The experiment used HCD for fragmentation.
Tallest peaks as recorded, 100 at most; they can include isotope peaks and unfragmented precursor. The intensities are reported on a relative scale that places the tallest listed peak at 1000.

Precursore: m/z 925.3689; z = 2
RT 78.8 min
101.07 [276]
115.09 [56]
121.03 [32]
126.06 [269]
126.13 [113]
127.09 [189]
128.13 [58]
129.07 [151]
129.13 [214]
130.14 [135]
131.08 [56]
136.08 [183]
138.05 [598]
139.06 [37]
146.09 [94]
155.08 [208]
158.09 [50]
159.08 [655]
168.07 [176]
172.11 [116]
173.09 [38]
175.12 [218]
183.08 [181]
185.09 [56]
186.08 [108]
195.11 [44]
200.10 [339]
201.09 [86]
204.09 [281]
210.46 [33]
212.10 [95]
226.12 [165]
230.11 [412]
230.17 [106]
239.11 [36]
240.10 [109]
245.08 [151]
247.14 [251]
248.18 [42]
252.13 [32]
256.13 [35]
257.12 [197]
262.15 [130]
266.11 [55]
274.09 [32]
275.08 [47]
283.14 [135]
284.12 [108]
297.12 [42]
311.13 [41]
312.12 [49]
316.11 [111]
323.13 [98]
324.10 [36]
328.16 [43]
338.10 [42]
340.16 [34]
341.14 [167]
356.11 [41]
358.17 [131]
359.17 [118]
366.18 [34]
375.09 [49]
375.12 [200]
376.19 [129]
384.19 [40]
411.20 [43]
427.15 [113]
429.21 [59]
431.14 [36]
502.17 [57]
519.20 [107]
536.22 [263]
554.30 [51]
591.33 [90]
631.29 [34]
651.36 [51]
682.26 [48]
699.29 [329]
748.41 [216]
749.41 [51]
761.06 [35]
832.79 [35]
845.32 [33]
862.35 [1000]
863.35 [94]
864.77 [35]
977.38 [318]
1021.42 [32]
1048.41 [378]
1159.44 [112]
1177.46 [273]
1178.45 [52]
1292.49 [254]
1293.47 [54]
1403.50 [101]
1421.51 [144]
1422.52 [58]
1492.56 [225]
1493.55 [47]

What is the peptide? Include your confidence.
TGAQAEDEADYYC[Carbamidomethyl]NSR
How sure: confident
Could also be: none

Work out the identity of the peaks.
imm Q	101.07
int. GA	129.07
a2	131.08
imm Y	136.08
y1-NH3	158.09
b2	159.08
int. AQ-CO	172.11
int. AE-CO	173.09
y1	175.12
int. AE-H2O	183.08
int. AQ	200.10
int. AE	201.09
b3-H2O	212.10
b3	230.11
int. ED	245.08
int. GAQ	257.12
y2	262.15
int. C[Carbamidomethyl]N	275.08
int. AED	316.11
int. YC[Carbamidomethyl]	324.10
int. GAQA	328.16
b4-H2O	340.16
b4-NH3	341.14
b4	358.17
y3-NH3	359.17
y3	376.19
b5-H2O	411.20
b5	429.21
int. DEAD	431.14
y4-NH3	519.20
y4	536.22
y5-NH3	682.26
y5	699.29
y6-NH3	845.32
y6	862.35
y6 13C	863.35
y7	977.38
y8	1048.41
y9-H2O	1159.44
y9	1177.46
y9 13C	1178.45
y10	1292.49
y11-H2O	1403.50
y11	1421.51
y11 13C	1422.52
y12	1492.56

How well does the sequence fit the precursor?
+0.6 ppm, based on a calculated m/z of 925.3683.

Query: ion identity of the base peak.
The peak at m/z 862.35 belongs to y6, i.e. the last 6 residues (YYCNSR), charge 1+.